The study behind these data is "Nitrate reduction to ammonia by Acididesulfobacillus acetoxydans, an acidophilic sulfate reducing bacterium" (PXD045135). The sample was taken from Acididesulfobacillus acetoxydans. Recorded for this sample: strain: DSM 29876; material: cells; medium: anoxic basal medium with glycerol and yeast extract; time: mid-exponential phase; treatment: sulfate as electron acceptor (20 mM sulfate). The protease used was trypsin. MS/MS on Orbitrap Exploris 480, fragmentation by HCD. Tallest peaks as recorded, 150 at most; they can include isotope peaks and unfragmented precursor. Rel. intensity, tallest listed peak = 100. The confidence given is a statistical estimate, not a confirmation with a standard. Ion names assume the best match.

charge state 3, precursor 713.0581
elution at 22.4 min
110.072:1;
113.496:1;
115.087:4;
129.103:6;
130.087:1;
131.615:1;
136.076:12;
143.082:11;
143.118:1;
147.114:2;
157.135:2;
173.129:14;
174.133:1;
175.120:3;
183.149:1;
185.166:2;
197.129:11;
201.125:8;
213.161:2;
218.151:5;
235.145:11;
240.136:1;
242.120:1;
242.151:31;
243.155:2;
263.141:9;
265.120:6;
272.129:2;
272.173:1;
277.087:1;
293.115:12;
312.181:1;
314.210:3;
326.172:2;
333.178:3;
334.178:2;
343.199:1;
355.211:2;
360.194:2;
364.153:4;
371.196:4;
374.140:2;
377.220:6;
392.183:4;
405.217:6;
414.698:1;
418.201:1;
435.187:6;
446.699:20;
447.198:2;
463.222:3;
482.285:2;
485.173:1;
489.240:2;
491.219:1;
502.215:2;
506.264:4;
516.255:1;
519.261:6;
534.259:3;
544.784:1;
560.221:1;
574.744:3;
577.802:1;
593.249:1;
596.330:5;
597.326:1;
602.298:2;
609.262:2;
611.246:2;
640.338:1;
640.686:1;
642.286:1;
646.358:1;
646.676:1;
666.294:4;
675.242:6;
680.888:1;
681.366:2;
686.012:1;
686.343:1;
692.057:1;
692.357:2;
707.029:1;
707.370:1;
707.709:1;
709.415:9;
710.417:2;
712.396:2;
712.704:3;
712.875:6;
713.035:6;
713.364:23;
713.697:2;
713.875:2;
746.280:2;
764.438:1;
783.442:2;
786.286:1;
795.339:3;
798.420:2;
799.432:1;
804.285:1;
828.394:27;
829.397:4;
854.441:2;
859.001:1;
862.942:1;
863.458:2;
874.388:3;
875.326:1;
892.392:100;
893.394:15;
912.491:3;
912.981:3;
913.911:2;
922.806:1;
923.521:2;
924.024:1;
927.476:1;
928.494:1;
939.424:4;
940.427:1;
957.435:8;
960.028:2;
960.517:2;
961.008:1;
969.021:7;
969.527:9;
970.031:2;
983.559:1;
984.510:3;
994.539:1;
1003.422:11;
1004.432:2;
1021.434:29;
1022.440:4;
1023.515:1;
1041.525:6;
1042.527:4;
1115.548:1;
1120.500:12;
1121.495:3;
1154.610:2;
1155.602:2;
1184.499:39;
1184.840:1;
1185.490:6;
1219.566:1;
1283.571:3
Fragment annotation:
y1 +R 175.120
y2 +H 312.181
y4 +GL 482.285
y5 +N 596.330
y6 +L 709.415
y6++ 355.211
y7 +W[+31.9898] 927.476
y8 +G 984.510
y9 +G 1041.525
y10 +L 1154.610
y10++ 577.802
y14++ 798.420
y15++ +E 862.942
y16++ +V 912.491
y17++ +L 969.021
y17+++ 646.358
b2 +TV 201.125
b3 +L 314.210
b9 983.559
y15-NH3++ 854.441
y17-H2O++ 960.028
y17-NH3++ 960.517
b12-NH3++ 597.326
a2 173.129
imm. H 110.072
a2 iso1 174.133
y6 iso1 710.417
y17++ iso1 969.527
y17++ iso2 970.031
y9 iso1 1042.527
Suggested sequence: TVLVEKNQALGGW[+31.9898]LNGLHR [40%]